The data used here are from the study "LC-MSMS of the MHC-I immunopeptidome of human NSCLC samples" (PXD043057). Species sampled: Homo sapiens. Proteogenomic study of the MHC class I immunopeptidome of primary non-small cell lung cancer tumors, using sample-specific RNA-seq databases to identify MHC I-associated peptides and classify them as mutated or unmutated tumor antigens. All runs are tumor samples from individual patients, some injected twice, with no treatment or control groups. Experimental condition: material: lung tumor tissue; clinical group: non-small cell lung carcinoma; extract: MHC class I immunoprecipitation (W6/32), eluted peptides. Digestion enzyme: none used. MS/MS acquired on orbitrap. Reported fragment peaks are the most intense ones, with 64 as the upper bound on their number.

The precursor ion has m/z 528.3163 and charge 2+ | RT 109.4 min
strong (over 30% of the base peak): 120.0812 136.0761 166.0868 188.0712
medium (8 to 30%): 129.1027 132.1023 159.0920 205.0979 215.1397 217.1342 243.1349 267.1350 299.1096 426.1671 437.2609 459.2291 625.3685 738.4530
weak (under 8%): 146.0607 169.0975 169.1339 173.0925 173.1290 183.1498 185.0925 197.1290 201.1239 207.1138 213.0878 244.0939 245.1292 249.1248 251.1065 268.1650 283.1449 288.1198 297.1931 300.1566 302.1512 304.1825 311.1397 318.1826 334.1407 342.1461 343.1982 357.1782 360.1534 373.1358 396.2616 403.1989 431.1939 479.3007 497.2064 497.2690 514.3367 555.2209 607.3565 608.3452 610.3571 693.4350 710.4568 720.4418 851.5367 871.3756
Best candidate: KPAVTQLLW
Estimated confidence: 0.99
Mods: none
Formula: C51H82N12O12
Precursor mass error: +0.5 ppm
Explained intensity: 20%
Protein's organism: Homo sapiens
Precursor neutral mass: 1054.618 Da
Order taken from the database: K1-A3, T5-Q6
Annotation:
b7	738.4530
b6	625.3685
y1	205.0979
W immonium	159.0920
a7	710.4568
y2	318.1826
b8	851.5367
b7-H2O	720.4418
b4	396.2616
b5-H2O	479.3007
b6-NH3	608.3452
b6-H2O^2+	304.1825
b6-H2O	607.3565
b3	297.1931